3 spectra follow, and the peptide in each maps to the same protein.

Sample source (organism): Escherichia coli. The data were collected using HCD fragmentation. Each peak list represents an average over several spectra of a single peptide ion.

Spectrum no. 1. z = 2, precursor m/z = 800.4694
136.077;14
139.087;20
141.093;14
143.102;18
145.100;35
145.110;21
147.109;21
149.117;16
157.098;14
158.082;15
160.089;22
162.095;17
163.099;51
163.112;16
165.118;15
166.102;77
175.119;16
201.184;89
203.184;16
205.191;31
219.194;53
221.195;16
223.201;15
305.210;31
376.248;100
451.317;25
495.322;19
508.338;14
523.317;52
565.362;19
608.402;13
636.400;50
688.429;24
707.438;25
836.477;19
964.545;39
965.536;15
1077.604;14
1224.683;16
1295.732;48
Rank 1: [iTRAQ8plex]-AFLAEQAGGK[iTRAQ8plex]
Chance of being right: 99%
Runners-up: none
Annotated peaks:
136.077;14 <?>
139.087;20 <?>
141.093;14 <?>
143.102;18 <?>
145.100;35 <?>
145.110;21 <?>
147.109;21 <?>
149.117;16 <?>
157.098;14 <?>
158.082;15 <?>
160.089;22 <?>
162.095;17 <?>
163.099;51 <?>
163.112;16 <?>
165.118;15 <?>
166.102;77 <?>
175.119;16 <?>
201.184;89 <?>
203.184;16 <?>
205.191;31 <?>
219.194;53 <?>
221.195;16 <?>
223.201;15 <?>
305.210;31 <whole tag>
376.248;100 <b1>
451.317;25 <y1>
495.322;19 <a2>
508.338;14 <y2>
523.317;52 <b2>
565.362;19 <y3>
608.402;13 <a3>
636.400;50 <b3>
688.429;24 <?>
707.438;25 <b4>
836.477;19 <b5>
964.545;39 <b6>
965.536;15 <b6 isotope>
1077.604;14 <?>
1224.683;16 <y9>
1295.732;48 <?>

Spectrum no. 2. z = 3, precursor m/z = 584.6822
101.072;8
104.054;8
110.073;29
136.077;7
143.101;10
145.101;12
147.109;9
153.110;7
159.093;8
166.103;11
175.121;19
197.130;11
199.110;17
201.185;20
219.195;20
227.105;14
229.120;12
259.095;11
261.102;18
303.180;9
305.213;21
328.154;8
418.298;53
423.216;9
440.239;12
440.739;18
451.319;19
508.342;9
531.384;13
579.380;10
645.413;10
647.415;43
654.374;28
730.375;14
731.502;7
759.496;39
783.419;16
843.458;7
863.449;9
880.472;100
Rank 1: [iTRAQ8plex]-ILDIIPETLHQR
Chance of being right: 99%
Runners-up: none
Annotated peaks:
101.072;8 <Q immonium>
104.054;8 <?>
110.073;29 <H immonium>
136.077;7 <?>
143.101;10 <?>
145.101;12 <?>
147.109;9 <?>
153.110;7 <?>
159.093;8 <?>
166.103;11 <?>
175.121;19 <y1>
197.130;11 <?>
199.110;17 <internal PE-28>
201.185;20 <?>
219.195;20 <?>
227.105;14 <internal PE>
229.120;12 <internal LD>
259.095;11 <?>
261.102;18 <?>
303.180;9 <y2>
305.213;21 <whole tag>
328.154;8 <internal PET>
418.298;53 <b1>
423.216;9 <y3-17>
440.239;12 <y3>
440.739;18 <y7^2>
451.319;19 <?>
508.342;9 <?>
531.384;13 <b2>
579.380;10 <?>
645.413;10 <?>
647.415;43 <?>
654.374;28 <y5>
730.375;14 <?>
731.502;7 <a4>
759.496;39 <b4>
783.419;16 <y6>
843.458;7 <?>
863.449;9 <y7-17>
880.472;100 <y7>

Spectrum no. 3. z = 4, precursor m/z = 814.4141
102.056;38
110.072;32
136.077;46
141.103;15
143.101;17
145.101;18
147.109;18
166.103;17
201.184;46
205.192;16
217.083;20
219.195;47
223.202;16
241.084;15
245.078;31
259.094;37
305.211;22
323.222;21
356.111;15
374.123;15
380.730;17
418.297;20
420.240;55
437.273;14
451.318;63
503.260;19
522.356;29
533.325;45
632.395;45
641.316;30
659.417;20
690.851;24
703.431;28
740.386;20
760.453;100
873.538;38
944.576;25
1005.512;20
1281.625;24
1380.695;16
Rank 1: [iTRAQ8plex]-DIVAGIASEEEDEIVVFEGC[Carbamidomethyl]EHAK[iTRAQ8plex]
Chance of being right: 99%
Runners-up: none
Annotated peaks:
102.056;38 <E immonium>
110.072;32 <H immonium>
136.077;46 <?>
141.103;15 <?>
143.101;17 <?>
145.101;18 <?>
147.109;18 <?>
166.103;17 <?>
201.184;46 <?>
205.192;16 <?>
217.083;20 <internal SE>
219.195;47 <?>
223.202;16 <?>
241.084;15 <internal EE-18>
245.078;31 <internal ED>
259.094;37 <internal EE>
305.211;22 <whole tag>
323.222;21 <?>
356.111;15 <internal EED-18>
374.123;15 <internal EED>
380.730;17 <?>
418.297;20 <?>
420.240;55 <b1>
437.273;14 <?>
451.318;63 <y1>
503.260;19 <y6^2>
522.356;29 <y2>
533.325;45 <b2>
632.395;45 <b3>
641.316;30 <y8^2>
659.417;20 <y3>
690.851;24 <y9^2>
703.431;28 <b4>
740.386;20 <y10^2>
760.453;100 <b5>
873.538;38 <b6>
944.576;25 <b7>
1005.512;20 <y6>
1281.625;24 <y8>
1380.695;16 <y9>

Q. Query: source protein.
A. Fructose-1,6-bisphosphatase class 1 (fbp, P0A993).

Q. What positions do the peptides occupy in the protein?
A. DIVAGIASEEEDEIVVFEGCEHAK (81-104), AFLAEQAGGK (280-289), ILDIIPETLHQR (297-308).

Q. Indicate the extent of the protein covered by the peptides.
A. 46 of 332 amino acid residues (14%).